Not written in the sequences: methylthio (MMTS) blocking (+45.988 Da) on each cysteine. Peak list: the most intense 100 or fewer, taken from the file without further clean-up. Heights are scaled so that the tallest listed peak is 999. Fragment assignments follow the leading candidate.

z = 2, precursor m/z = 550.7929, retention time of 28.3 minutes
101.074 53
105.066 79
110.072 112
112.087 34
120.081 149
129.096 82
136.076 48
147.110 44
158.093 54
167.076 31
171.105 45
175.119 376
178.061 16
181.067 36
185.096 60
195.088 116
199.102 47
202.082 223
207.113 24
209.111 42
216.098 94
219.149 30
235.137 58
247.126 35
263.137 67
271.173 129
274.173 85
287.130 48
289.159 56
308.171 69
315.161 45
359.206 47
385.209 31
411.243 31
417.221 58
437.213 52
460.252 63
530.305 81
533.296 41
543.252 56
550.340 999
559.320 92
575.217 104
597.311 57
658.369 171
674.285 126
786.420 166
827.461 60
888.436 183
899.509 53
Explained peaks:
175.12 y1
289.16 y2
417.22 y3
530.31 y4
658.37 y5
786.42 y6
899.51 y7
202.08 b2
315.16 b3
158.09 y1-NH3
112.09 immonium R-NH3
Top candidate: SNIQQIQNR
ID confidence: 0.99
Bonds covered: 7 of 8 | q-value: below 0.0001 | Precursor neutral mass: 1099.571 Da

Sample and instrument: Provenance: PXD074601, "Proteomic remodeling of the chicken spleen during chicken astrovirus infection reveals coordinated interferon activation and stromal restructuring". Sampled organism(s): Gallus gallus. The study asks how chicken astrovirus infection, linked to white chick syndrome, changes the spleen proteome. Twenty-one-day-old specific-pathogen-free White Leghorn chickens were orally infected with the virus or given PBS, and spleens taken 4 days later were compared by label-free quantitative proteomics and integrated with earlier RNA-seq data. Sample conditions: strain: specific-pathogen-free White Leghorn; material: spleen; time: 4 days post-infection. Protease: trypsin. MS used: Q Exactive.